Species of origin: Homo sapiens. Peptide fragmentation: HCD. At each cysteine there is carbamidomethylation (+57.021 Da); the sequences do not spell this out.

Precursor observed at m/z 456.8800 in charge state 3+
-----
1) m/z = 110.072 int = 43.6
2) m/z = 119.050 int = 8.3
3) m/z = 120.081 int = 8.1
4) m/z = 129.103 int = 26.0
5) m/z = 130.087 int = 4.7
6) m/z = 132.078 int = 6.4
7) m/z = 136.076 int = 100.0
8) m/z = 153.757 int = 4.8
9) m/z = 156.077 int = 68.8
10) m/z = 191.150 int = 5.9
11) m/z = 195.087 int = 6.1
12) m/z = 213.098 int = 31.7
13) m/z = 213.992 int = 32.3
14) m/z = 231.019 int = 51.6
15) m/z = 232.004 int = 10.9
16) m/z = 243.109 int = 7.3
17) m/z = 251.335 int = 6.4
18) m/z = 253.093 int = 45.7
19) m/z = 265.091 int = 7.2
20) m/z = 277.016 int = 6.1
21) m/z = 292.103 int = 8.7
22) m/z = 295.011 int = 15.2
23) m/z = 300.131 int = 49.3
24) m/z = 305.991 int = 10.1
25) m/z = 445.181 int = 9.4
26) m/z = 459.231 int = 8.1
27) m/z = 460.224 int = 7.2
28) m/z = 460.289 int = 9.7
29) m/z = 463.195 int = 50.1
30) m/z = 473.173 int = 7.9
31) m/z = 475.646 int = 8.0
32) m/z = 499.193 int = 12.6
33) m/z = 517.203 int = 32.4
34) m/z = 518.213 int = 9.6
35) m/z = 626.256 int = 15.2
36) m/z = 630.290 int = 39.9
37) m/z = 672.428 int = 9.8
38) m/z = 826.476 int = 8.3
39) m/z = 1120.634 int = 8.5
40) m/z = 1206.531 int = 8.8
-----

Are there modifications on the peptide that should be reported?
No, none to report.

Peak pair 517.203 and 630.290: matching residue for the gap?
Gap: 113.087 | Match: leucine or isoleucine (L/I) | Residue mass: 113.084

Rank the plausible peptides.
1. HDTYILYYSGH	0.99

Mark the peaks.
156.077 y1; 213.098 y2; 300.131 y3; 463.195 y4; 626.256 y5; 253.093 b2; 517.203 b4; 630.290 b5; 195.087 y2-18; 445.181 y4-18; 499.193 b4-18; 110.072 Imm-H; 136.076 Imm-Y

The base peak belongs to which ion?
The peak at m/z 136.076 is Imm-Y: the immonium ion of tyrosine.

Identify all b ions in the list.
b2, b4 and b5.

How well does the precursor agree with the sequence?
We calculate m/z 456.8788, so the error is +2.6 ppm.